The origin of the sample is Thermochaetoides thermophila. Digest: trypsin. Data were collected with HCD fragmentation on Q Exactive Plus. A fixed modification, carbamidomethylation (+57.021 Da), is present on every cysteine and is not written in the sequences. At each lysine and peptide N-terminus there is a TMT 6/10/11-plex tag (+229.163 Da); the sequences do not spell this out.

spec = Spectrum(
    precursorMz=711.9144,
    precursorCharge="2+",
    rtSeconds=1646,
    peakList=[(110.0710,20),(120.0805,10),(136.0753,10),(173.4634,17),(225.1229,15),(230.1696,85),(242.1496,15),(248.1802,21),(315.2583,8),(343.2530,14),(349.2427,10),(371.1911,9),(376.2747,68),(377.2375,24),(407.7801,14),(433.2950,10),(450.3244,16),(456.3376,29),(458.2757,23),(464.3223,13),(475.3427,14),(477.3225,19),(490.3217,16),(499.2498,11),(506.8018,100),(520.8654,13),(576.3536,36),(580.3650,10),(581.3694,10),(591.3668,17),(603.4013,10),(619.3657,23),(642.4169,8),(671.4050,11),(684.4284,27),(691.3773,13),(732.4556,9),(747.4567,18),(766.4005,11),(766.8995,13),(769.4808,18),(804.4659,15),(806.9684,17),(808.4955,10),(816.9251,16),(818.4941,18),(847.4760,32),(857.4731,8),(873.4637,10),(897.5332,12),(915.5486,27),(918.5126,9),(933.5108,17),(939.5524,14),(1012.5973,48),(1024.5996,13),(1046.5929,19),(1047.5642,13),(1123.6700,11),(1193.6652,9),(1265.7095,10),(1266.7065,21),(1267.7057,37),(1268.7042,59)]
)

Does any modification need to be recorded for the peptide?
No, none to report.

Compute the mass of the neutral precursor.
M = (m/z − 1.00728) × 2 = 1421.814 Da.

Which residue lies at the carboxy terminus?
Lysine, symbol K.

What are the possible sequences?
1. FLELDAEK: 0.99

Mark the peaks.
120.0805 (imm F), 230.1696 (cleaved tag), 349.2427 (a1), 376.2747 (y1), 377.2375 (b1), 490.3217 (b2), 576.3536 (y3), 591.3668 (a3), 619.3657 (b3), 691.3773 (y4), 732.4556 (b4), 804.4659 (y5), 847.4760 (b5), 918.5126 (b6), 933.5108 (y6), 1046.5929 (y7), 1047.5642 (b7)

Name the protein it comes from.
Methyltransferase type 11 domain-containing protein (CTHT_0062290, G0SE37, Chaetomium thermophilum), residues 198 to 205.